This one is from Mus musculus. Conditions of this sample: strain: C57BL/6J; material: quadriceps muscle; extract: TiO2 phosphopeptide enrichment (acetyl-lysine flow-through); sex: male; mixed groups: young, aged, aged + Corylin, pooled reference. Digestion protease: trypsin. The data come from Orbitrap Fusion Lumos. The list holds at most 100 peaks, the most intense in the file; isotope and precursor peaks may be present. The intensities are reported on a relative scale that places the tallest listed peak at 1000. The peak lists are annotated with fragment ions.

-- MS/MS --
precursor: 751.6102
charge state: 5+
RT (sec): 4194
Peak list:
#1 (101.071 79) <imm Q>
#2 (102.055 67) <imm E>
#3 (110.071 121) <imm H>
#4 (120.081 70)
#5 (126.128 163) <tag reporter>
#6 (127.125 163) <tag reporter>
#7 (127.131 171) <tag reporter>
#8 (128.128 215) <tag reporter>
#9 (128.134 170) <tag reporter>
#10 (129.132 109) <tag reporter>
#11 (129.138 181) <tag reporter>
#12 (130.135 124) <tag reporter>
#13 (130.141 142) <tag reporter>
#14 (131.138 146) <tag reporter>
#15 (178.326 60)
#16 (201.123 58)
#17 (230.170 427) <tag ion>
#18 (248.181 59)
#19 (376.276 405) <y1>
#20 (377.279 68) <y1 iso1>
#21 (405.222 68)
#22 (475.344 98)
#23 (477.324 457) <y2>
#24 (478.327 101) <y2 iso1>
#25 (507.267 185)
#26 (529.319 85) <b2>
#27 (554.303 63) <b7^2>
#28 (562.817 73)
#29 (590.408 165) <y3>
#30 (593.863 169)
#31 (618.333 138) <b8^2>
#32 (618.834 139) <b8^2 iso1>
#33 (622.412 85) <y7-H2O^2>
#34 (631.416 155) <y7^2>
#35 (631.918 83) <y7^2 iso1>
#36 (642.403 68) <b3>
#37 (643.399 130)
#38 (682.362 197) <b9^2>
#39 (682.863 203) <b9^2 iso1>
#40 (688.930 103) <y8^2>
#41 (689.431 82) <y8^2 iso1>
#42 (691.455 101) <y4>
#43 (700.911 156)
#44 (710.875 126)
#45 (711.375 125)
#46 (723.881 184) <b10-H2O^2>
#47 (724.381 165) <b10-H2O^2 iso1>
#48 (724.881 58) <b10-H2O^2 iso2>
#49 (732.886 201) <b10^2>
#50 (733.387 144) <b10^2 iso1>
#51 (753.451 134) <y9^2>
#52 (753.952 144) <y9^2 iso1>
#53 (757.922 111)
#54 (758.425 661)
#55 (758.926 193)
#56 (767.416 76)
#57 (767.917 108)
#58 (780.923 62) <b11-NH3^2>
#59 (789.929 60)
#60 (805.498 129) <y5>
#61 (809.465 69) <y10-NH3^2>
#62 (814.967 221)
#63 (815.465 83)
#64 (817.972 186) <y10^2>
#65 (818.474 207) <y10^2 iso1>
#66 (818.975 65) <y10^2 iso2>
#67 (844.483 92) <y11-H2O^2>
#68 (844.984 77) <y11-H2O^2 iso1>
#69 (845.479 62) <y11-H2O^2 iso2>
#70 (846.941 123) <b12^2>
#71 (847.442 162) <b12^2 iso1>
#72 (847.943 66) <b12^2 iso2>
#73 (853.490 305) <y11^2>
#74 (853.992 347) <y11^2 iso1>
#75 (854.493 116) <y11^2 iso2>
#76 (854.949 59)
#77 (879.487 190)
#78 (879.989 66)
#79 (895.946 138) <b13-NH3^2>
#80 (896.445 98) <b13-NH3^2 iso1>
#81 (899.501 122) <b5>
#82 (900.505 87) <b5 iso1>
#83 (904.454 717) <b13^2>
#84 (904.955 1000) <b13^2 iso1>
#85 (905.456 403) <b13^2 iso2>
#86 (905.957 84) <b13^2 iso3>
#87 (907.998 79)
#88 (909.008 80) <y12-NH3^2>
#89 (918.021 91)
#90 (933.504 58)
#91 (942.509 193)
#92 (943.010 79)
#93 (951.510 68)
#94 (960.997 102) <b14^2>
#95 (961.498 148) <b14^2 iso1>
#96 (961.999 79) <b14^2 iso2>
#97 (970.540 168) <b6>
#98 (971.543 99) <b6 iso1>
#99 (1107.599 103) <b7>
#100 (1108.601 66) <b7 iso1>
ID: (tmt)-K(succ)ALQEAHQQTLDDLQAEEDK(tmt)VNTLTK(tmt)
Match probability: 0.90
Mods: a TMT 6/10/11-plex tag on the N-terminus, succinylation on K1, a TMT 6/10/11-plex tag on K20 and a TMT 6/10/11-plex tag on K26 | Elemental formula: C153[13C]12H272N39[15N]3O56 | Precursor error: +2.8 ppm | Intensity explained: 75% | Neutral mass: 3753.015 Da | Stretches of unproven order: K1-A2, Q4-E5, L11-D12, K20-V21